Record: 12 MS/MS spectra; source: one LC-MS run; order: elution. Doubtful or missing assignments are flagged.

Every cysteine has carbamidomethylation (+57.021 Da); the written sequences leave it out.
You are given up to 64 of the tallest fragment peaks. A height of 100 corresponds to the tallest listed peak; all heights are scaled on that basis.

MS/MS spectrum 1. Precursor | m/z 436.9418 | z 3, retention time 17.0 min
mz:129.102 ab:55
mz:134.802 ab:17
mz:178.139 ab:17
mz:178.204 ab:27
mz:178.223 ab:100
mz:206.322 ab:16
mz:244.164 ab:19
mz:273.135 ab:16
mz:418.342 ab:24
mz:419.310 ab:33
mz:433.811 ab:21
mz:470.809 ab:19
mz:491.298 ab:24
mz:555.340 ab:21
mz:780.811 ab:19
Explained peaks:
y_2 +PK: 244.164
y_9++: 491.298
y_10++ +K: 555.340
y_1-H2O: 129.102
Best hit: AKKPAGAAK[+114.0429]KPK
Certainty: 45%
Close rivals: AKKPAGAAKK[+114.0429]PK 35%; AKK[+114.0429]PAGAAKKPK 5%
Taxon: Homo sapiens

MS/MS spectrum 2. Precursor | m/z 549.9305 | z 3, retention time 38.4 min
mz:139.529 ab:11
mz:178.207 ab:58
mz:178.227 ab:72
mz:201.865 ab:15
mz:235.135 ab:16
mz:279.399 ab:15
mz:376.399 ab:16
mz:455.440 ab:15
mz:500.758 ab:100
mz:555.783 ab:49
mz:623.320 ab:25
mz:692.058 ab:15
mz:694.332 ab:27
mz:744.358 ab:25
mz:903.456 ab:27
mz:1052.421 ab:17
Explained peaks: none
Best hit: no reliable match

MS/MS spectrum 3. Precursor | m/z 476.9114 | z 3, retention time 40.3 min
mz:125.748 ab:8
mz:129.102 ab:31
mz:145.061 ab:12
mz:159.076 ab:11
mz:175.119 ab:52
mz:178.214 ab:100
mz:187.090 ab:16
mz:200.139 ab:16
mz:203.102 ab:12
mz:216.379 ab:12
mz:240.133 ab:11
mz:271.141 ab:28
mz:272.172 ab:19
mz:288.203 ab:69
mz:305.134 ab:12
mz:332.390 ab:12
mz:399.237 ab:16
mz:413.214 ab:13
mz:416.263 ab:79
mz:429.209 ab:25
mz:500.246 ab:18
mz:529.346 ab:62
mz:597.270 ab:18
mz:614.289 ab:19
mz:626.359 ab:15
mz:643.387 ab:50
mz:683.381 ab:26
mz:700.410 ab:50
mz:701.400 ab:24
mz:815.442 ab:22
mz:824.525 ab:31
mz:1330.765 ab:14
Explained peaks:
y_1 +R: 175.119
y_2 +L: 288.203
y_6: 700.410
y_7++ +P: 399.237
b_2 +AS: 159.076
y_6-NH3: 683.381
internal INAN: 413.214
Best hit: ASDRDSPINANLR
Certainty: 85%
Close rivals: none
Chemical formula: C57H97N21O22
Theoretical neutral mass: 1427.7117 Da
Error: +0.5 ppm
Taxon: Homo sapiens

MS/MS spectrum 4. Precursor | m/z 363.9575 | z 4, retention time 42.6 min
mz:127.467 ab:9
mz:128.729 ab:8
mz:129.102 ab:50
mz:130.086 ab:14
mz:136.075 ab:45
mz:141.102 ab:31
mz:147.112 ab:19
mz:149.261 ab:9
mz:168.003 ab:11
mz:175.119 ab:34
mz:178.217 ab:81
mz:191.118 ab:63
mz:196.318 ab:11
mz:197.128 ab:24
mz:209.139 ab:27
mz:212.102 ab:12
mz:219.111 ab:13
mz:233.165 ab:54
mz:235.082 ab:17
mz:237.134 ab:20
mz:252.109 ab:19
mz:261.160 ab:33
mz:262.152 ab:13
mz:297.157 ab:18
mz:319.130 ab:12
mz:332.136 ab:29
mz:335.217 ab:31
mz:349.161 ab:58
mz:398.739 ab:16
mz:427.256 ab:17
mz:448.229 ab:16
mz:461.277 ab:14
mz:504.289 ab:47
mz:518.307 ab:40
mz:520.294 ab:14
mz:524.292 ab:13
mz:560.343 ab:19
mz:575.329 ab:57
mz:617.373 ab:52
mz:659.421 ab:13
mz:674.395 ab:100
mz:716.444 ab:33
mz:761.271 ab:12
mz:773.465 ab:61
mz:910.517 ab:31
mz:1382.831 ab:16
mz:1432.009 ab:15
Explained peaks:
y_1 +R: 175.119
y_2 +S: 262.152
y_3 +K[+114.0429]: 504.289
y_4 +A: 575.329
y_5 +V: 674.395
y_6 +V: 773.465
y_7 +H: 910.517
b_2 +IF: 261.160
a_2: 233.165
internal PNH: 349.161
internal PNHV: 448.229
Best hit: IFAPNHVVAK[+114.0429]SR
Certainty: 99%
Close rivals: none
Chemical formula: C65H105N21O17
Theoretical neutral mass: 1451.7997 Da
Error: +0.8 ppm
Taxon: Homo sapiens

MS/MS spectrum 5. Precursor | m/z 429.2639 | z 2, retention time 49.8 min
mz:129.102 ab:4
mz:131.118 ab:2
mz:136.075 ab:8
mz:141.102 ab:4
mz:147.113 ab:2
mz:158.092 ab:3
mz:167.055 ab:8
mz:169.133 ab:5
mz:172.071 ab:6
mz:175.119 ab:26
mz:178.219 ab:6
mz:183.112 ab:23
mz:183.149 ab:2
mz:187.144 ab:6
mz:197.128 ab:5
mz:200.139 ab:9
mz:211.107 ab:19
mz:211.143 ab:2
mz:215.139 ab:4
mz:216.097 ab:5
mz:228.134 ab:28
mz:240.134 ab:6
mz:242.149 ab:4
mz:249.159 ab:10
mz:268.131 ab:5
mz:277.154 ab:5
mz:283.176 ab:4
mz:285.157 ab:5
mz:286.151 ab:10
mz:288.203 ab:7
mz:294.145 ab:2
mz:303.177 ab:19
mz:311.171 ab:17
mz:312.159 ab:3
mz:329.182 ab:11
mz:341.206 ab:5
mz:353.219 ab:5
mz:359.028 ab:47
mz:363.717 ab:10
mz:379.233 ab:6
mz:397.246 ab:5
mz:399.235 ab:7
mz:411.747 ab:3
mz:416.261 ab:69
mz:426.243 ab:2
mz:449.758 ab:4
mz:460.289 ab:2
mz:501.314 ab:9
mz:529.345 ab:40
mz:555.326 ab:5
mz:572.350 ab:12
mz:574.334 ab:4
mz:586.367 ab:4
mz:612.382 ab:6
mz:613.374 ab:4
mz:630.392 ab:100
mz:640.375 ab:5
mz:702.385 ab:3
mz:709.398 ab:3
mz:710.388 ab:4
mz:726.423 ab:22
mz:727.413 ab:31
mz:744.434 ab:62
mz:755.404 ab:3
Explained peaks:
y_1 +R: 175.119
y_2 +Q: 303.177
y_3 +L: 416.261
y_4 +L: 529.345
y_5 +T: 630.392
y_6 +N: 744.434
b_2 +LN: 228.134
b_3 +T: 329.182
y_1-NH3: 158.092
y_2-NH3: 286.151
y_3-NH3: 399.235
y_5-H2O: 612.382
y_6-H2O: 726.423
y_6-NH3: 727.413
y_6-H2O++: 363.717
b_2-NH3: 211.107
b_3-H2O: 311.171
a_2: 200.139
internal TL-CO: 187.144
internal TL-H2O: 197.128
internal TL: 215.139
internal NT: 216.097
internal LQ: 242.149
Best hit: LNTLLQR
Certainty: 95%
Close rivals: none
Chemical formula: C37H68N12O11
Theoretical neutral mass: 856.5131 Da
Error: +0.2 ppm

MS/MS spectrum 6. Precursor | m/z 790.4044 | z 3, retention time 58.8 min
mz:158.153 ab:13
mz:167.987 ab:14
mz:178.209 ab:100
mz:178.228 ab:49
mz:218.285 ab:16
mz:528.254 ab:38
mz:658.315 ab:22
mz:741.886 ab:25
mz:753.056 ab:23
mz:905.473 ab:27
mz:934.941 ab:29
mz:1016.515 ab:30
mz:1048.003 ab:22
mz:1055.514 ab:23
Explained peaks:
y_16++: 905.473
b_8: 1055.514
b_8++: 528.254
b_10++ +PY: 658.315
Best hit: [+42.0106]-AFGK[+114.0429]SHRDPYATSVGHLIEK
Certainty: 60%
Close rivals: none

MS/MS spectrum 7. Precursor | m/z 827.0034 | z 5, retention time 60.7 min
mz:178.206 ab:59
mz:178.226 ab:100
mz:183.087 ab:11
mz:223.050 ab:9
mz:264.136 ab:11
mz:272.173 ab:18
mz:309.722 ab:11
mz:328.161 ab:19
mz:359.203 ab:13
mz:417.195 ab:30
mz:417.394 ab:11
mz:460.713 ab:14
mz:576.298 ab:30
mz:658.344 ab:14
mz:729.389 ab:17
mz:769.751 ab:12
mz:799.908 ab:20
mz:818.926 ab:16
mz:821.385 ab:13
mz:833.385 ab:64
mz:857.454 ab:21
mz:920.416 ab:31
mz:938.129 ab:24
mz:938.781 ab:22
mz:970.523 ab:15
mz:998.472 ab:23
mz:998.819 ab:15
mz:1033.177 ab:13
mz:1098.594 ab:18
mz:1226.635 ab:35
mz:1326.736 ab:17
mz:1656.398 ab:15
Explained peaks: none
Best hit: unidentified

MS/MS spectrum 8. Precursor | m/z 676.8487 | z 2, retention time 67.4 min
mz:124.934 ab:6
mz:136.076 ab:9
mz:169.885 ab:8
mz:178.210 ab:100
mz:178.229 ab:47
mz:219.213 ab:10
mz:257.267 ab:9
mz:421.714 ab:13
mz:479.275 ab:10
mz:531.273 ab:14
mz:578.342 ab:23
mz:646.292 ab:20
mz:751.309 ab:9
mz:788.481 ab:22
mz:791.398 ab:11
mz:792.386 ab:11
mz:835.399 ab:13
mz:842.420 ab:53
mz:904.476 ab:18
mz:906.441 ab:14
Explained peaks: none
Best hit: none found

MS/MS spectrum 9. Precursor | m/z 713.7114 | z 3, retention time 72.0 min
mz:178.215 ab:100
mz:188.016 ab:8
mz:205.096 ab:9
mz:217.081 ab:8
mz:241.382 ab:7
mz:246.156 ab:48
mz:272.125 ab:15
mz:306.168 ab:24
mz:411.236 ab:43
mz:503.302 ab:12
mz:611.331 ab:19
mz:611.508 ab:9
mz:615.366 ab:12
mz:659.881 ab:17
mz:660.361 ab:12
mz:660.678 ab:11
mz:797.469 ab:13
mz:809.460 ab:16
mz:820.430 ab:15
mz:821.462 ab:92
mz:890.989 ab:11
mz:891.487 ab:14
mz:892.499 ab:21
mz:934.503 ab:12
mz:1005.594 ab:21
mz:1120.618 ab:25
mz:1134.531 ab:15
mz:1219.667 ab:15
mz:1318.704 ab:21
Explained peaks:
y_2 +AR: 246.156
y_5 +HLD: 611.331
y_5++: 306.168
y_7 +PL: 821.462
y_7++: 411.236
y_8 +A: 892.499
y_9 +L: 1005.594
y_9++: 503.302
y_10 +D: 1120.618
y_11 +V: 1219.667
y_12++ +V: 659.881
y_14++ +GK[+114.0429]: 809.460
y_15++ +Y: 890.989
y_16++ +S: 934.503
b_3 +AAE: 272.125
b_10: 1134.531
internal ES: 217.081
y_15++ M+1: 891.487
Best hit: AAESYGK[+114.0429]VVDLAPLHLDAR
Certainty: 99%
Close rivals: none
Chemical formula: C94H151N27O30
Theoretical neutral mass: 2138.1120 Da
Error: +0.2 ppm
Taxon: Homo sapiens

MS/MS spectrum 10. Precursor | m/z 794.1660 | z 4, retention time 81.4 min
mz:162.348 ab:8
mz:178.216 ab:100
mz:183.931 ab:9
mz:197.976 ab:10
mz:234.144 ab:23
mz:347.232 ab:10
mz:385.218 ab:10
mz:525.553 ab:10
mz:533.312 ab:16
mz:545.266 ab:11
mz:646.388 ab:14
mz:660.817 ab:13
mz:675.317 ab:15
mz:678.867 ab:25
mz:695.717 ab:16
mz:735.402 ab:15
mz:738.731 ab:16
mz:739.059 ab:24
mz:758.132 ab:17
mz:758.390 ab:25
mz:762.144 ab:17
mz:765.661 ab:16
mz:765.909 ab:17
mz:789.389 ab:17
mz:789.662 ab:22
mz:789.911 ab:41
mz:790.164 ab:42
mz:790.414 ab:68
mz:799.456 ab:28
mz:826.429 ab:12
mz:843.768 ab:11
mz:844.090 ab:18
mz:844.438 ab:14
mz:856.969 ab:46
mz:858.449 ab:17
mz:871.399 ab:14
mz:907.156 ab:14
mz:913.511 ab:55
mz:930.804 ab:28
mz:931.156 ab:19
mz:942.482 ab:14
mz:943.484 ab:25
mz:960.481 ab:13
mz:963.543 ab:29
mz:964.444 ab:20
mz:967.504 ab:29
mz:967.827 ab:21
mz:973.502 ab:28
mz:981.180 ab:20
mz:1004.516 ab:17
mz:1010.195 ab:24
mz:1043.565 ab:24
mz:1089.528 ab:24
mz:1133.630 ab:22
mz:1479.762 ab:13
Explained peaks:
y_2 +SK: 234.144
y_3 +L: 347.232
y_6 +LGE: 646.388
y_8 +PD: 858.449
y_12++: 678.867
y_13++ +L: 735.402
y_14++ +K: 799.456
y_14+++: 533.312
y_15++ +D: 856.969
y_16++ +L: 913.511
y_18+++ +CV: 695.717
y_19+++ +E: 738.731
y_25++++: 762.144
b_3 +KQQ: 385.218
b_7: 960.481
b_8 +E: 1089.528
b_8++: 545.266
b_7-H2O: 942.482
parent-H2O++++: 789.662
parent-NH3++++: 789.911
y_19+++ M+1: 739.059
parent-NH3++++ M+1: 790.164
parent-NH3++++ M+2: 790.414
Best hit: KQQAK[+114.0429]FDECVLDKLGWVRPDLGELSK
Certainty: 85%
Close rivals: none
Chemical formula: C140H225N39O43S
Theoretical neutral mass: 3172.6339 Da
Error: +0.3 ppm
Taxon: Homo sapiens

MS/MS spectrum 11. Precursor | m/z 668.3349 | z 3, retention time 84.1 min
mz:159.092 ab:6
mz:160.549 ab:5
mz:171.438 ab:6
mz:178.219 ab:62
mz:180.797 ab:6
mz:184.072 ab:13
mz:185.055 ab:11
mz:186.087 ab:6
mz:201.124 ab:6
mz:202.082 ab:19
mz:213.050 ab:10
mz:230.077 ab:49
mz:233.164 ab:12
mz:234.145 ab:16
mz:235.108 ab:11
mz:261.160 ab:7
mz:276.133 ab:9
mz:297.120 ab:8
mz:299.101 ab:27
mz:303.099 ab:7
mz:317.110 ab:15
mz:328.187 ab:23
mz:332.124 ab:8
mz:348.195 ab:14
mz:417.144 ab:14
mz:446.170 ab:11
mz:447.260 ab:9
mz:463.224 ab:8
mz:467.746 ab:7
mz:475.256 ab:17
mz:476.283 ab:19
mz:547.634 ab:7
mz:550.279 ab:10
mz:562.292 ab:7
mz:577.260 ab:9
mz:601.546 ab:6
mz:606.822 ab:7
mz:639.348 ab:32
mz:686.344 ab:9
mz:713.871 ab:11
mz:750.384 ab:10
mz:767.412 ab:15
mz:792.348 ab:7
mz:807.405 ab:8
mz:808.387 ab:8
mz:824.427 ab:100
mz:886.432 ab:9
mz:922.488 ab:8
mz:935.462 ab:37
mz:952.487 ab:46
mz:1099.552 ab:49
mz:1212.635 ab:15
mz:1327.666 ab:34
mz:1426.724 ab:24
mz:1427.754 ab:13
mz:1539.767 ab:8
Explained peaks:
y_2 +SK: 234.145
y_3 +K[+114.0429]: 476.283
y_4 +Y: 639.348
y_5 +Q: 767.412
y_6 +G: 824.427
y_7 +Q: 952.487
y_8 +F: 1099.552
y_8++: 550.279
y_9 +L: 1212.635
y_9++: 606.822
y_10 +D: 1327.666
y_11 +V: 1426.724
y_11++: 713.871
b_2 +ND: 230.077
b_3 +S: 317.110
b_5 +FI: 577.260
y_5-NH3: 750.384
y_6-NH3: 807.405
y_7-NH3: 935.462
y_7-H2O++: 467.746
b_2-NH3: 213.050
b_3-H2O: 299.101
b_4-H2O: 446.170
b_8-H2O: 886.432
a_2: 202.082
internal QG: 186.087
internal FI-CO: 233.164
internal SF: 235.108
internal FI: 261.160
internal FQ: 276.133
internal IVD: 328.187
internal SFIV: 447.260
internal FIVD: 475.256
Best hit: NDSFIVDLFQGQYK[+114.0429]SK
Certainty: 99%
Close rivals: none
Chemical formula: C90H135N23O29
Theoretical neutral mass: 2001.9796 Da
Error: +1.6 ppm
Taxon: Homo sapiens

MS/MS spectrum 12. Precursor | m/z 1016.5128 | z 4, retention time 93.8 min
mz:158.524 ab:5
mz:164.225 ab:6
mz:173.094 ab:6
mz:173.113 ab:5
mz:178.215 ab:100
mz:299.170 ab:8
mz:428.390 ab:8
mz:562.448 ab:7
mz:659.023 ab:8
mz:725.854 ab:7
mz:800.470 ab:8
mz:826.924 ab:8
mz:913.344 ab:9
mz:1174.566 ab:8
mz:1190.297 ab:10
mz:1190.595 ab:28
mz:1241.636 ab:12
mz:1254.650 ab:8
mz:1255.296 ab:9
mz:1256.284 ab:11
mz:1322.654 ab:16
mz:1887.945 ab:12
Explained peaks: none
Best hit: no peptide assigned

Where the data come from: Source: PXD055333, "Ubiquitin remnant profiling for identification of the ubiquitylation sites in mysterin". Sample species: Homo sapiens. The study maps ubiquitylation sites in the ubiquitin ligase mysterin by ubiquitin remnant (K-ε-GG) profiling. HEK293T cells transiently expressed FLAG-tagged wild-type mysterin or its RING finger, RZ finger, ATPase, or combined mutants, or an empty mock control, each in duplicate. HEK293T lysates trypsin-digested; K-ε-GG ubiquitin remnant peptides enriched (PTMScan kit); EASY-nLC 1200 C18 120-min gradient; Orbitrap Fusion Lumos DDA, HCD 30%. Conditions of this sample: strain: HEK293T; material: cells; genotype: mysterin wild type overexpression; extract: K-ε-GG ubiquitin remnant peptide enrichment. The digestion used trypsin. Acquisition details: instrument Orbitrap Fusion Lumos, fragmentation HCD.